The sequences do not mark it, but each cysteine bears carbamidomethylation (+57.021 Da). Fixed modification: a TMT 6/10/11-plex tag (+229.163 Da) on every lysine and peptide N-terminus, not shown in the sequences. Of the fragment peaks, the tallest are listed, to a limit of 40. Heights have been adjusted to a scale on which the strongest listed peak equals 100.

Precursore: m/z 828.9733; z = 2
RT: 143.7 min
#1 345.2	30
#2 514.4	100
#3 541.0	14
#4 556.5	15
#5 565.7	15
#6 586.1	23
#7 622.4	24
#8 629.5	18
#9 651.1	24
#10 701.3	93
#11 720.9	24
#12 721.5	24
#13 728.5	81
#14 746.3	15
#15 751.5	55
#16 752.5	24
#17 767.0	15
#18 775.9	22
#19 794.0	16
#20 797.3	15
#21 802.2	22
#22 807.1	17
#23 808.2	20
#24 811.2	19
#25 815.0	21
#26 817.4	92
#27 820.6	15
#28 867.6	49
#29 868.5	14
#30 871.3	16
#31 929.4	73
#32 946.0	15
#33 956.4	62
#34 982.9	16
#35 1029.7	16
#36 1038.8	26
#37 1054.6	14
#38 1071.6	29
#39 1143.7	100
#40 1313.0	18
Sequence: DLQDIDVDLLIR (confidence 99%)
Calculated monoisotopic mass: 1655.9297 Da; Precursor error: +1.4 ppm; Share of listed intensity explained: 50%; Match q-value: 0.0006; Measured neutral mass: 1655.932 Da; Residues whose order the peaks leave open: L2-Q3, I5-D6, L9-R12
Peak identities:
| m/z | ion |
|---|---|
| 514.4 | y4 |
| 629.5 | y5 |
| 728.5 | y6 |
| 956.4 | y8 |
| 1071.6 | y9 |
| 1313.0 | y11 |
| 345.2 | b1 |
| 586.1 | b3 |
| 701.3 | b4 |
| 929.4 | b6 |
| 1143.7 | b8 |
| 1054.6 | y9-NH3 |
| 797.3 | b5-NH3 |

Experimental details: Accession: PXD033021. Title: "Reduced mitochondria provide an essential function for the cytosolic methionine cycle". Sample source (organism): Paratrimastix pyriformis. Digestion was done with trypsin. Fragmentation: CID; instrument: Orbitrap Fusion. The fragment scans are low resolution (about ±0.5 m/z).